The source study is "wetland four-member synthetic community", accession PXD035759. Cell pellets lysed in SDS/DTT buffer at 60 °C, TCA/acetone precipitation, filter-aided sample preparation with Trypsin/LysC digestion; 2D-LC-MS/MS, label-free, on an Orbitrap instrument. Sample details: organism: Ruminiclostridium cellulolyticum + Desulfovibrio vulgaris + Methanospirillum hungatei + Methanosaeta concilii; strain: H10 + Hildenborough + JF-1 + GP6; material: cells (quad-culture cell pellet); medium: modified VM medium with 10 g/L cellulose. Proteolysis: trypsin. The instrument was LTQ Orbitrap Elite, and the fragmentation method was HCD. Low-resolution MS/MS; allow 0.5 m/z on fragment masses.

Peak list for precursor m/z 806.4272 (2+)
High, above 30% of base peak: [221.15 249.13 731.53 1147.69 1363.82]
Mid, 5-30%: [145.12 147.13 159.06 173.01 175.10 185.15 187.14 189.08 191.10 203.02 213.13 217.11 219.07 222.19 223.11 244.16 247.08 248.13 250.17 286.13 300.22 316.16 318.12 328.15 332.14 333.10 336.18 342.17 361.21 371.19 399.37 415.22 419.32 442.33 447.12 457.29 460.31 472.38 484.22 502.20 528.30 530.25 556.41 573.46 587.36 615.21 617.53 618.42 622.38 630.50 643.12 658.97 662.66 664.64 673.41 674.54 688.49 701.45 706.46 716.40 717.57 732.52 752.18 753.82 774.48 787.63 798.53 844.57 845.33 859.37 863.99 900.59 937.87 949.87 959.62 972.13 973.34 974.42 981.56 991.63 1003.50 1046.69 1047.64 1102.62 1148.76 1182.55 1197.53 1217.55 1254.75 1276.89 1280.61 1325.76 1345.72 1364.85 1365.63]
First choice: TFSETSDITGIVLTK (almost certain)
Modifications: none | Chemical formula: C71H118N16O26 | Calculated mass: 1610.8403 Da | Matched intensity: 42% | Bonds covered: 13 of 14 | Source protein: Signal recognition particle receptor FtsY (ftsY, B8I7R9) | Taxon: Ruminiclostridium cellulolyticum | Residues the ladder does not order: T1-F2
Ions assigned: 221.15 a2, 1363.82 y13, 249.13 b2, 1147.69 y11, 731.53 y7, 1046.69 y10, 460.31 y4, 248.13 y2, 1148.76 y11+i, 147.13 y1, 630.50 y6, 318.12 b3-18, 1364.85 y13+i, 361.21 y3, 959.62 y9, 732.52 y7+i, 844.57 y8, 1047.64 y10+i, 556.41 y5-17, 336.18 b3, 1345.72 y13-18, 442.33 y4-18, 573.46 y5